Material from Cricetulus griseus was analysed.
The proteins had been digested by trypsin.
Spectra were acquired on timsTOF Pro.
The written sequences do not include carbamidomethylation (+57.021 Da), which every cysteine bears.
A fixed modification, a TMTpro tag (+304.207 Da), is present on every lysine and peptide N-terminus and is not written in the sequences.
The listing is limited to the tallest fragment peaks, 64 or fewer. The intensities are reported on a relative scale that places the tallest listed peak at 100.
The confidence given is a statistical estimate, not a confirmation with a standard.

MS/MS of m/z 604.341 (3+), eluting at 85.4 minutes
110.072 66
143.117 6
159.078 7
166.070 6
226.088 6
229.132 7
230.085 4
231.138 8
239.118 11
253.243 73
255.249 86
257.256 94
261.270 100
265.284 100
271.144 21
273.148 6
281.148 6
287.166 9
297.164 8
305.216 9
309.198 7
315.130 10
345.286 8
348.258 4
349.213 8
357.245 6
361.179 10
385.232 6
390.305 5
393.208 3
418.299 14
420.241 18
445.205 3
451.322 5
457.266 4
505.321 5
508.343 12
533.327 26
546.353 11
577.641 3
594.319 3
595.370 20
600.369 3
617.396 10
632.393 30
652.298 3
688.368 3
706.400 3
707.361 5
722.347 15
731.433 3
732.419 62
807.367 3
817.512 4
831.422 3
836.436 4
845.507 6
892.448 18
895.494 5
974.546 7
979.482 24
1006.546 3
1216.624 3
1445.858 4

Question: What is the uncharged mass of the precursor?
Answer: Computed: 1810.001 Da. Method: (m/z − 1.00728) × 3.

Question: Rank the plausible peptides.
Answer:
- LQADIENQSGK (99%)

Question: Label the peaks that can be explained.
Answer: 305.22 is intact tag | 390.31 is a1 | 418.30 is b1 | 451.32 is y1 | 508.34 is y2 | 546.35 is b2 | 595.37 is y3 | 600.37 is b3-17 | 617.40 is b3 | 688.37 is y10-18^2+ | 706.40 is y4-17 | 732.42 is b4 | 817.51 is a5 | 845.51 is b5 | 974.55 is b6

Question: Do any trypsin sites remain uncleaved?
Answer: No missed sites.

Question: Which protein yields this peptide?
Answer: Arrestin domain-containing protein 1 (I79_018902, G3I5Z1), residues 185 to 195; number of other genes with the same peptide: 1.

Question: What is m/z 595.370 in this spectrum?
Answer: For m/z 595.370, the assignment is y3: the last 3 residues (SGK), charge 1+.

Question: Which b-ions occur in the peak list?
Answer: b1, b2, b3, b4, b5 and b6.